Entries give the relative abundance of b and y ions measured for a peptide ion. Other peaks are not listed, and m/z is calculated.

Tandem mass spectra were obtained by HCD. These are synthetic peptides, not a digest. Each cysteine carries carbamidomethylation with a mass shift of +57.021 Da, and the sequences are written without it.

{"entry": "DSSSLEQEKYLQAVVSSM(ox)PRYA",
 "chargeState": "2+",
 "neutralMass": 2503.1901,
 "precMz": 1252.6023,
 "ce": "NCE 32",
 "peakList": {"203.066": [12, "b(2)"], "290.098": [7, "b(3)"], "377.130": [21, "b(4)"], "490.214": [23, "b(5)"], "506.272": [89, "y(4)"], "619.257": [48, "b(6)"], "653.308": [16, "y(5)"], "740.340": [37, "y(6)"], "747.316": [29, "b(7)"], "814.927": [21, "y(14)^2"], "827.372": [100, "y(7)"], "876.358": [35, "b(8)"], "926.440": [85, "y(8)"], "943.477": [21, "y(16)^2"], "1004.453": [12, "b(9)"], "1007.999": [12, "y(17)^2"], "1025.508": [54, "y(9)"], "1064.541": [9, "y(18)^2"], "1096.546": [61, "y(10)"], "1108.057": [8, "y(19)^2"], "1151.573": [10, "y(20)^2"], "1167.516": [62, "b(10)"], "1195.089": [20, "y(21)^2"], "1224.604": [70, "y(11)"], "1280.600": [30, "b(11)"], "1337.688": [55, "y(12)"], "1500.752": [26, "y(13)"]}}

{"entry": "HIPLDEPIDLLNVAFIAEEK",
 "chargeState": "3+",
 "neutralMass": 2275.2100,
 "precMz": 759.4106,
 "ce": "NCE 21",
 "peakList": {"147.113": [15, "y(1)"], "251.150": [21, "b(2)"], "276.155": [11, "y(2)"], "401.708": [16, "b(7)^2"], "405.198": [19, "y(3)"], "458.250": [4, "b(8)^2"], "476.235": [23, "y(4)"], "510.772": [5, "y(9)^2"], "515.764": [38, "b(9)^2"], "567.314": [4, "y(10)^2"], "572.306": [66, "b(10)^2"], "576.314": [5, "b(5)"], "589.319": [17, "y(5)"], "628.848": [60, "b(11)^2"], "681.369": [9, "y(12)^2"], "685.869": [29, "b(12)^2"], "705.357": [33, "b(6)"], "735.404": [65, "b(13)^2"], "736.388": [56, "y(6)"], "770.922": [26, "b(14)^2"], "786.438": [5, "y(14)^2"], "807.425": [100, "y(7)"], "844.456": [24, "b(15)^2"], "900.998": [10, "b(16)^2"], "906.493": [22, "y(8)"], "915.493": [12, "b(8)"], "936.517": [15, "b(17)^2"], "1013.541": [19, "y(18)^2"], "1020.536": [66, "y(9)"], "1030.520": [35, "b(9)"], "1133.620": [21, "y(10)"], "1143.604": [34, "b(10)"], "1256.688": [9, "b(11)"], "1361.731": [7, "y(12)"]}}

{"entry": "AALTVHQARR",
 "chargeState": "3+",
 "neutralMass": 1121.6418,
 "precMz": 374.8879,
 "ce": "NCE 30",
 "peakList": {"143.081": [15, "b(2)"], "175.119": [30, "y(1)"], "265.662": [1, "y(4)^2"], "334.191": [26, "y(5)^2"], "383.725": [33, "y(6)^2"], "402.257": [1, "y(3)"], "434.249": [100, "y(7)^2"], "490.791": [79, "y(8)^2"], "526.310": [33, "y(9)^2"], "530.316": [5, "y(4)"], "667.375": [6, "y(5)"]}}

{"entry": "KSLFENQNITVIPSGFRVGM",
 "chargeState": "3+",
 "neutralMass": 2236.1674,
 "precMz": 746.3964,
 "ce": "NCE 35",
 "peakList": {"150.058": [4, "y(1)"], "216.134": [1, "b(2)"], "329.218": [2, "b(3)"], "360.190": [1, "b(6)^2"], "424.219": [2, "b(7)^2"], "425.716": [29, "y(8)^2"], "476.287": [3, "b(4)"], "481.241": [8, "b(8)^2"], "482.258": [3, "y(9)^2"], "537.783": [3, "b(9)^2"], "588.306": [11, "b(10)^2"], "605.329": [4, "b(5)"], "609.318": [2, "y(5)"], "637.841": [1, "b(11)^2"], "666.339": [8, "y(6)"], "719.372": [5, "b(6)"], "753.371": [15, "y(7)"], "847.431": [5, "b(7)"], "850.424": [100, "y(8)"], "961.474": [10, "b(8)"], "963.508": [11, "y(9)"], "1062.576": [4, "y(10)"], "1074.558": [3, "b(9)"], "1163.624": [4, "y(11)"], "1175.605": [3, "b(10)"], "1274.674": [4, "b(11)"]}}

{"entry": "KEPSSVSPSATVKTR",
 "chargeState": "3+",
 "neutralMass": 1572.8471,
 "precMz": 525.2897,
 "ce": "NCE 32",
 "peakList": {"175.119": [5, "y(1)"], "252.169": [3, "y(4)^2"], "258.145": [13, "b(2)"], "276.167": [6, "y(2)"], "302.692": [6, "y(5)^2"], "338.211": [5, "y(6)^2"], "355.198": [1, "b(3)"], "358.185": [4, "b(7)^2"], "381.727": [4, "y(7)^2"], "404.262": [17, "y(3)"], "430.253": [39, "y(8)^2"], "473.769": [30, "y(9)^2"], "503.330": [13, "y(4)"], "523.304": [5, "y(10)^2"], "529.262": [7, "b(5)"], "566.820": [16, "y(11)^2"], "604.378": [22, "y(5)"], "610.336": [18, "y(12)^2"], "628.330": [12, "b(6)"], "649.851": [12, "b(13)^2"], "658.862": [100, "y(13)^2"], "675.415": [15, "y(6)"], "715.362": [14, "b(7)"], "723.383": [5, "y(14)^2"], "762.447": [21, "y(7)"], "859.500": [62, "y(8)"], "899.447": [4, "b(9)"], "946.532": [37, "y(9)"], "970.484": [3, "b(10)"], "1045.600": [6, "y(10)"], "1071.532": [2, "b(11)"], "1132.632": [8, "y(11)"], "1219.664": [6, "y(12)"]}}

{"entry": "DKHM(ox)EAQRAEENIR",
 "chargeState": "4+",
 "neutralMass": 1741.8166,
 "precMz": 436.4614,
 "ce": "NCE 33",
 "peakList": {"175.119": [35, "y(1)"], "191.098": [15, "b(3)^2"], "244.129": [8, "b(2)"], "264.615": [4, "b(4)^2"], "288.203": [24, "y(2)"], "329.137": [6, "b(5)^2"], "338.159": [3, "b(8)^3"], "339.181": [2, "y(8)^3"], "364.655": [5, "b(6)^2"], "381.188": [22, "b(3)"], "402.246": [32, "y(3)"], "404.852": [4, "b(10)^3"], "428.685": [1, "b(7)^2"], "444.238": [15, "y(7)^2"], "447.867": [2, "b(11)^3"], "454.886": [3, "y(11)^3"], "485.881": [2, "b(12)^3"], "500.572": [26, "y(12)^3"], "508.268": [82, "y(8)^2"], "528.224": [2, "b(4)"], "531.289": [19, "y(4)"], "542.254": [3, "b(9)^2"], "543.271": [7, "y(13)^3"], "543.786": [100, "y(9)^2"], "606.775": [7, "b(10)^2"], "608.307": [68, "y(10)^2"], "660.331": [8, "y(5)"], "671.296": [7, "b(11)^2"], "681.825": [9, "y(11)^2"], "728.303": [4, "b(6)"], "731.368": [9, "y(6)"], "750.355": [4, "y(12)^2"]}}

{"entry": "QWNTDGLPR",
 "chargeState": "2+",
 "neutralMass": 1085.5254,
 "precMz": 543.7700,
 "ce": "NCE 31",
 "peakList": {"175.119": [9, "y(1)"], "272.172": [63, "y(2)"], "315.145": [9, "b(2)"], "329.680": [1, "y(6)^2"], "385.256": [6, "y(3)"], "442.277": [94, "y(4)"], "557.304": [53, "y(5)"], "658.352": [55, "y(6)"], "772.395": [100, "y(7)"], "958.474": [14, "y(8)"]}}

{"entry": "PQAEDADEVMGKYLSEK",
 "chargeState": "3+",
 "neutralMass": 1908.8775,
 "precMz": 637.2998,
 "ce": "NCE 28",
 "peakList": {"147.113": [12, "y(1)"], "226.119": [49, "b(2)"], "276.155": [3, "y(2)"], "297.156": [11, "b(3)"], "363.187": [13, "y(3)"], "384.219": [1, "y(6)^2"], "412.729": [6, "y(7)^2"], "426.198": [8, "b(4)"], "476.271": [7, "y(4)"], "478.250": [18, "y(8)^2"], "527.784": [11, "y(9)^2"], "541.225": [12, "b(5)"], "592.305": [10, "y(10)^2"], "612.262": [8, "b(6)"], "639.335": [17, "y(5)"], "649.818": [5, "y(11)^2"], "685.337": [15, "y(12)^2"], "727.289": [22, "b(7)"], "742.851": [13, "y(13)^2"], "767.430": [6, "y(6)"], "774.356": [1, "b(14)^2"], "807.372": [20, "y(14)^2"], "824.451": [46, "y(7)"], "842.890": [100, "y(15)^2"], "856.332": [35, "b(8)"], "882.393": [1, "b(16)^2"], "906.920": [23, "y(16)^2"], "955.492": [47, "y(8)"], "1054.560": [9, "y(9)"], "1086.441": [3, "b(10)"], "1183.603": [3, "y(10)"], "1298.630": [1, "y(11)"]}}

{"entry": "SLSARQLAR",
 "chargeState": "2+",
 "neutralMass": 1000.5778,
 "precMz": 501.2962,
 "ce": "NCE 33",
 "peakList": {"175.119": [100, "y(1)"], "201.123": [47, "b(2)"], "246.156": [9, "y(2)"], "288.155": [9, "b(3)"], "322.204": [3, "y(5)^2"], "357.722": [7, "y(6)^2"], "359.193": [1, "b(4)"], "359.240": [7, "y(3)"], "378.722": [1, "b(7)^2"], "401.238": [10, "y(7)^2"], "457.780": [3, "y(8)^2"], "487.299": [25, "y(4)"], "515.294": [11, "b(5)"], "643.352": [7, "b(6)"], "756.436": [14, "b(7)"], "801.469": [3, "y(7)"], "827.473": [41, "b(8)"]}}

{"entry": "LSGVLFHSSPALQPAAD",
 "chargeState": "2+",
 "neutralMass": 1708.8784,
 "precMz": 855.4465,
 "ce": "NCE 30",
 "peakList": {"134.045": [2, "y(1)"], "201.123": [3, "b(2)"], "205.082": [7, "y(2)"], "258.145": [3, "b(3)"], "276.119": [7, "y(3)"], "357.213": [4, "b(4)"], "373.172": [100, "y(4)"], "501.230": [4, "y(5)"], "548.793": [5, "b(11)^2"], "605.335": [2, "b(12)^2"], "617.366": [1, "b(6)"], "669.364": [5, "b(13)^2"], "717.891": [2, "b(14)^2"], "754.425": [9, "b(7)"], "782.404": [2, "y(8)"], "841.457": [7, "b(8)"], "869.436": [2, "y(9)"], "928.489": [12, "b(9)"], "1096.579": [13, "b(11)"], "1209.663": [14, "b(12)"], "1337.721": [36, "b(13)"]}}